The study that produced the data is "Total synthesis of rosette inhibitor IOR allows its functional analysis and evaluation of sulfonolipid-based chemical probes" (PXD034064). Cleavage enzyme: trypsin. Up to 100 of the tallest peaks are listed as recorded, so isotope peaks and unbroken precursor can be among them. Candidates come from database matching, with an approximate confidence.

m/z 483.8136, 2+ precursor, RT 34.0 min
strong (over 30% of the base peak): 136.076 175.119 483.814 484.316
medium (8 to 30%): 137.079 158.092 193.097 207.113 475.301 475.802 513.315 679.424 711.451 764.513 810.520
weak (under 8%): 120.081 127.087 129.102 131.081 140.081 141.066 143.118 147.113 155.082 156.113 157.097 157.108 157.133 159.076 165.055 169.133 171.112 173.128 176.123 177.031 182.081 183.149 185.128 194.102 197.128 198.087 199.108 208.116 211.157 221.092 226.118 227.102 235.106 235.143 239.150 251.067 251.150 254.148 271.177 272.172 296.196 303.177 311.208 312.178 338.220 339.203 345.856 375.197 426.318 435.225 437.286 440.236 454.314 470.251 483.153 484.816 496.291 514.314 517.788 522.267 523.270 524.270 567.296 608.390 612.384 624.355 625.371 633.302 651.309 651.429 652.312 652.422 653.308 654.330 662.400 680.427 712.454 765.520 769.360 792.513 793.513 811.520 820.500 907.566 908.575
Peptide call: RVVVPGALR - 99%
Molecular formula: C43H79N15O10
Calculated mass: 965.6134 Da
Cleavages seen: 7 of 8
Source protein: Ribosomal protein L13Ae (PTSG_08719, F2UKH5)
Precursor neutral mass: 965.613 Da
Order not fixed by the main ion series: P5-G6
Assignments:
* 157.108 = y1-H2O
* 158.092 = y1-NH3
* 175.119 = y1
* 176.123 = y1 13C
* 226.118 = internal-PGA
* 239.150 = b2-NH3
* 254.148 = internal-VPG
* 271.177 = y2-NH3
* 296.196 = internal-VVP
* 338.220 = b3-NH3
* 339.203 = internal-PGAL
* 426.318 = a4
* 437.286 = b4-NH3
* 454.314 = b4
* 475.301 = precursor-NH3²⁺
* 475.802 = precursor-NH3²⁺ 13C
* 483.814 = precursor²⁺
* 484.316 = precursor²⁺ 13C
* 484.816 = precursor²⁺ 13C2
* 496.291 = y5-NH3
* 513.315 = y5
* 514.314 = y5 13C
* 608.390 = b6
* 612.384 = y6
* 651.429 = a7
* 662.400 = b7-NH3
* 679.424 = b7
* 680.427 = b7 13C
* 711.451 = y7
* 712.454 = y7 13C
* 764.513 = a8
* 765.520 = a8 13C
* 792.513 = b8
* 793.513 = b8 13C
* 810.520 = y8
* 811.520 = y8 13C